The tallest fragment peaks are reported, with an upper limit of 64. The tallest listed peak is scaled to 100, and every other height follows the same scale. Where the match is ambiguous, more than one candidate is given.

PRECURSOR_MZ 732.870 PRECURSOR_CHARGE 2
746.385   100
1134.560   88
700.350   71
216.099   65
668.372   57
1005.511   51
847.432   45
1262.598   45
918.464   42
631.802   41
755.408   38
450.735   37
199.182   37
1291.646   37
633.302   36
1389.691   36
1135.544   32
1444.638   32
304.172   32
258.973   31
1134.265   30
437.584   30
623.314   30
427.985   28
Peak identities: {"b_5": 633.30, "b_6 +L": 746.39, "b_7 +T": 847.43, "b_8 +A": 918.46, "b_9 +S": 1005.51, "b_11 +QE": 1262.60, "b_11²⁺": 631.80, "b_8-H2O²⁺": 450.74}
Hits:
1. RAEEFLTASQEAL	0.99
Molecular formula: C63H101N17O23
Monoisotopic mass: 1463.7256 Da
Matched intensity: 37%
Source protein: Serine/threonine-protein phosphatase 2A 56 kDa regulatory subunit (Ppp2r5d, Q7TNL5)
Location: 583-595
Protein's organism: Mus musculus

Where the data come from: The biological material was derived from Mus musculus. Digest: trypsin. Instrument and fragmentation method: Orbitrap Exploris 480, HCD.